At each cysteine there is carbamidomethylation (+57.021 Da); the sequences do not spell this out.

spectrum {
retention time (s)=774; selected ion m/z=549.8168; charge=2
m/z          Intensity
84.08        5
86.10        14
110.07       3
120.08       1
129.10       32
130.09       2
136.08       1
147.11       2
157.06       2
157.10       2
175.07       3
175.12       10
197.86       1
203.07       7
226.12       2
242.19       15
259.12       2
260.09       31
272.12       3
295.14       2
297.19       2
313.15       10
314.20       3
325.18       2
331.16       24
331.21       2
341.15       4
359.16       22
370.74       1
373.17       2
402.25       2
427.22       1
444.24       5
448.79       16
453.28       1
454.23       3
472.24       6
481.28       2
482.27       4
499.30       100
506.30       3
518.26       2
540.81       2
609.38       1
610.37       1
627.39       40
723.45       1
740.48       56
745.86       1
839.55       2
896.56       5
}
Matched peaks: immonium K-NH3 at 84.08, immonium L/I at 86.10, internal-GV-CO at 129.10, internal-GV at 157.10, a2 at 175.07, y1 at 175.12, b2 at 203.07, internal-PAG at 226.12, internal-LK at 242.19, b3 at 260.09, internal-DGV at 272.12, internal-KPA at 297.19, y6²⁺ at 314.20, internal-PAGV at 325.18, a4 at 331.16, y3 at 331.21, b4-H2O at 341.15, b4 at 359.16, y7²⁺ at 370.74, y4 at 402.25, a5 at 444.24, y9²⁺ at 448.79, b5-H2O at 454.23, b5 at 472.24, y5-NH3 at 482.27, y5 at 499.30, y10²⁺ at 506.30, parent-H2O²⁺ at 540.81, y6-NH3 at 610.37, y6 at 627.39, y7-NH3 at 723.45, y7 at 740.48, y8 at 839.55, y9 at 896.56
Top hit: SDGVLKPAGVR
Estimated probability: 99%
Modifications: none; Backbone bonds with an ion: 9 of 10; Taxon: Sordaria macrospora; Precursor neutral mass: 1097.619 Da; Order not shown by the fragments: G9-V10

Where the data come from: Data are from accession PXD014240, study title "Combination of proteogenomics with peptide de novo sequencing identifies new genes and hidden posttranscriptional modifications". Species of origin: Sordaria macrospora. Sample details: strain: R19027 (wild type); genotype: wild type; genome: PRJNA391581; material: mycelium; time: 7 days; medium: BMM liquid medium; method: trypsin digestion, pH 8. Proteolytic enzyme: trypsin.